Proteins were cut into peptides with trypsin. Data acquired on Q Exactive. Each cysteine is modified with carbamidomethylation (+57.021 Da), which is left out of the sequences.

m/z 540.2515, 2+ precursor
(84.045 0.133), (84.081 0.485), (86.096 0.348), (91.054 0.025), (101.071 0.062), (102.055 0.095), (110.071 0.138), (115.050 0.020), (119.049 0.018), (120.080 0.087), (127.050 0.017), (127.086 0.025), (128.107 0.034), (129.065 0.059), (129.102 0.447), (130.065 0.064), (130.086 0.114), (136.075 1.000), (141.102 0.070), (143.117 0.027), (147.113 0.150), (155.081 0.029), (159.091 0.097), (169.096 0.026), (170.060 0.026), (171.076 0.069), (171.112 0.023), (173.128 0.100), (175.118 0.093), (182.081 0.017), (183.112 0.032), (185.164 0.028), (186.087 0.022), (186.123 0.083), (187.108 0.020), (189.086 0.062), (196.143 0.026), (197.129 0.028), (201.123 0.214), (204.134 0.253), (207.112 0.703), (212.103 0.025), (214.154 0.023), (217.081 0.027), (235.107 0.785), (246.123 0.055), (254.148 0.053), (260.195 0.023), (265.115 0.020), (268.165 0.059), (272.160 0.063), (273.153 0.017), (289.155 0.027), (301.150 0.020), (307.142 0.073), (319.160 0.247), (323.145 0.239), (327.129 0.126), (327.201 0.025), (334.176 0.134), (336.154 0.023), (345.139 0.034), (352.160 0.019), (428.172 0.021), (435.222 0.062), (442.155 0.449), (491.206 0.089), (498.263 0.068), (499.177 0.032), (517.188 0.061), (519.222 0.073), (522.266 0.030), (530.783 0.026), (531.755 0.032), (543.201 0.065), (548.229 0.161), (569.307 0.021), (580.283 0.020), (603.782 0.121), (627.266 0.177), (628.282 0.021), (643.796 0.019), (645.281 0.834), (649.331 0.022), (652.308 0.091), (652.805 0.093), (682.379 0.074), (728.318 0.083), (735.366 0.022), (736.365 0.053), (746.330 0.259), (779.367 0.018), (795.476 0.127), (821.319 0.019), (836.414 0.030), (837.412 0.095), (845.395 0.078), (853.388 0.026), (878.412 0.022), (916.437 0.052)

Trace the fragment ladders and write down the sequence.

Precursor m/z = 540.2515, charge = 2+, neutral mass = 1078.488 Da.

y ions in order from the C-terminus, measured from water plus a proton (19.018):
y1 147.113: +128.095 = K
y2 204.134: +57.021 = G
y3 319.160: +115.026 = D
y5 491.206: +172.046 = a gap that could be D + G
y6 548.229: +57.023 = G
y7 645.281: +97.052 = P
y8 746.330: +101.049 = T
y9 845.395: +99.065 = V
y10 916.437: +71.042 = A
From the last y ion to the intact peptide (MH+): 163.06 = Y

Reading from the N-terminal end, the b series starts at a proton (1.007):
b2 235.107: +234.100 = a gap that could be A + Y, or F + S, or H + P
b3 334.176: +99.069 = V
b4 435.222: +101.046 = T

Partial sequence: YAVTPG<gap 172.046>DGK.

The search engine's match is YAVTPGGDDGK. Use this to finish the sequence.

172.046 = GD (calculated 172.048)
Calculated mass 1078.493 Da; observed 1078.488 Da.

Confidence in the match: 99%
Fragment annotation: {"K-NH3 immonium": 84.081, "internal-GG": 115.050, "internal-PG-CO": 127.086, "y_1-H2O": 129.102, "y_1-NH3": 130.086, "Y immonium": 136.075, "internal-AV-CO": 143.117, "y_1": 147.113, "internal-PG": 155.081, "internal-AV": 171.112, "internal-VT-CO": 173.128, "internal-VT-H2O": 183.112, "y_2-H2O": 186.123, "y_2-NH3": 187.108, "internal-VT": 201.123, "y_2": 204.134, "a_2": 207.112, "internal-PGG": 212.103, "b_2": 235.107, "internal-AVT-H2O": 254.148, "internal-AVT": 272.160, "y_3-H2O": 301.150, "y_3": 319.160, "y_7++": 323.145, "internal-PGGD": 327.129, "b_3": 334.176, "b_4": 435.222, "internal-PGGDD": 442.155, "y_5": 491.206, "internal-PGGDDG": 499.177, "y_6": 548.229, "y_7-H2O": 627.266, "y_7": 645.281, "y_8-H2O": 728.318, "y_8": 746.330, "y_9": 845.395, "y_10": 916.437}